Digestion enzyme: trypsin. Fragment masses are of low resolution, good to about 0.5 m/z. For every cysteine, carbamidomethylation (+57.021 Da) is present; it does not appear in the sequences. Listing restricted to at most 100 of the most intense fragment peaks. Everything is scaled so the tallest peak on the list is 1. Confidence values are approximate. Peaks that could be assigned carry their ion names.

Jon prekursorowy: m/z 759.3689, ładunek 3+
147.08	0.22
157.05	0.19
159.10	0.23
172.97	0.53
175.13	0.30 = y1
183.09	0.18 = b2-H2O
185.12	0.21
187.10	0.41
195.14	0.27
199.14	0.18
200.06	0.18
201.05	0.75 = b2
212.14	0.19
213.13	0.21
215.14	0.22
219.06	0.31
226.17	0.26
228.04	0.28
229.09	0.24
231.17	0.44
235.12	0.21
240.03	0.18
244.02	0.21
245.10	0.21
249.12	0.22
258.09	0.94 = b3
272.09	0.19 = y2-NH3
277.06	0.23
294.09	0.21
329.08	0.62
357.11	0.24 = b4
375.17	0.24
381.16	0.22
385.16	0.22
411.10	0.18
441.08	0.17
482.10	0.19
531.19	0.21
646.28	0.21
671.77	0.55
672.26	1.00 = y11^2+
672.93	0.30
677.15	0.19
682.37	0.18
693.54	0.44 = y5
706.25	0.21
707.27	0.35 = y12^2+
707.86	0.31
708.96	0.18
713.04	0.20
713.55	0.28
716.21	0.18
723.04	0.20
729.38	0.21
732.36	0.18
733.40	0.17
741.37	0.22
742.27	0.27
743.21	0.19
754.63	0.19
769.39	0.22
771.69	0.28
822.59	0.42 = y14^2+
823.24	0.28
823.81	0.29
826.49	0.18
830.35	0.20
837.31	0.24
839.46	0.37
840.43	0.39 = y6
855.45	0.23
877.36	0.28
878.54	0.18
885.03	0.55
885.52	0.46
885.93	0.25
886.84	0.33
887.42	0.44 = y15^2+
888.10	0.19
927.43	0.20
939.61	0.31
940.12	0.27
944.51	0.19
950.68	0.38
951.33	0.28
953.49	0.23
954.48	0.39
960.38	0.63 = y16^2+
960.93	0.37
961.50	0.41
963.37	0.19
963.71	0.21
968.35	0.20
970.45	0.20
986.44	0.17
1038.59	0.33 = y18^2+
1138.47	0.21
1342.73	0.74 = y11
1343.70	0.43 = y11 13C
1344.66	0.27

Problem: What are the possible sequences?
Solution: AEGVFETEAPGGYKFYLQNR (99%)

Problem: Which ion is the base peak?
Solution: m/z 672.26 is identified as y11^2+, representing the last 11 residues (PGGYKFYLQNR), charge 2+.

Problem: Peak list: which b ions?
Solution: b2, b3 and b4.